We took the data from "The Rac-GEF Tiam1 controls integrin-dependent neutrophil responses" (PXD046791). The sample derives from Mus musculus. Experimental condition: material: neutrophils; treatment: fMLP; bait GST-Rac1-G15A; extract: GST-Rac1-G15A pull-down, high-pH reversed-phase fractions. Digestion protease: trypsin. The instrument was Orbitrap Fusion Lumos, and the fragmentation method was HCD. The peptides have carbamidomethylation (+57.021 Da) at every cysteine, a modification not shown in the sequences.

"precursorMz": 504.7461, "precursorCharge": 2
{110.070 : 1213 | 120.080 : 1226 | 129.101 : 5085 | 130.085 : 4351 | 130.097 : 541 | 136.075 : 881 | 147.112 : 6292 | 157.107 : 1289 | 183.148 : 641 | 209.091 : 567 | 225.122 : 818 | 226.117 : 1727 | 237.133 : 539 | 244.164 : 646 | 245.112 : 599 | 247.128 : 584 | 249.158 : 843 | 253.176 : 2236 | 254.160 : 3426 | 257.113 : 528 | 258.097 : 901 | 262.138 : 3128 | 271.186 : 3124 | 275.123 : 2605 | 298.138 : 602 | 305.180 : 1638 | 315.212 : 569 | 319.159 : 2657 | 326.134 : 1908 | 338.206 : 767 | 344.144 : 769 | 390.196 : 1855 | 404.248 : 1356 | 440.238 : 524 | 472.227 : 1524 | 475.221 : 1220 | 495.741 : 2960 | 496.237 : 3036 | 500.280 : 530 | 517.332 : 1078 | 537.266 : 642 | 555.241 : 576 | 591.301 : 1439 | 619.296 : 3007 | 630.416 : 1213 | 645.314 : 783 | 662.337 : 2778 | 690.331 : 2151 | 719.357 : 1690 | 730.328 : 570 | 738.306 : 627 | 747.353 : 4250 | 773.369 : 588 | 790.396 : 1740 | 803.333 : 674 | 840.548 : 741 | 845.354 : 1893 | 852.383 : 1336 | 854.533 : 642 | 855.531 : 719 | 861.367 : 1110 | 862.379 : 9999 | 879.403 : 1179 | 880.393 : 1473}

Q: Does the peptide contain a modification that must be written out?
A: Yes, specifically dioxidation on W3.

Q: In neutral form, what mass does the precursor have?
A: 1007.478 Da, calculated as (m/z − 1.00728) × 2.

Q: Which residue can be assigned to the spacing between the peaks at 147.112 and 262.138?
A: Measured gap 115.026 versus residue mass 115.027: a match to aspartate (D).

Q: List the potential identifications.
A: RPW(diox)FAGDK - fairly confident

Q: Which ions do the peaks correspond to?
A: 120.080 Imm-F, 129.101 y1-18, 130.085 y1-17, 147.112 y1, 237.133 b2-17, 245.112 y2-17, 254.160 b2, 262.138 y2, 319.159 y3, 390.196 y4, 472.227 b3, 495.741 parent-18^2, 496.237 parent-17^2, 537.266 y5, 591.301 a4, 619.296 b4, 662.337 a5, 690.331 b5, 719.357 a6, 730.328 b6-17, 738.306 y6-17, 747.353 b6, 845.354 b7-17, 852.383 y7, 862.379 b7

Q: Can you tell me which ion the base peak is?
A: The annotation at m/z 862.379 is b7, which stands for the first 7 residues (RPWFAGD), charge 1+.

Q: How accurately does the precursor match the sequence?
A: The calculated value is m/z 504.7485, and the resulting error is -4.8 ppm.

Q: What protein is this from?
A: Glutathione S-transferase Mu 3 (Gstm3, P19639), residues 145 to 152; the same sequence is also encoded elsewhere (other genes: 2).

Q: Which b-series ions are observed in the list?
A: b2, b3, b4, b5, b6 and b7.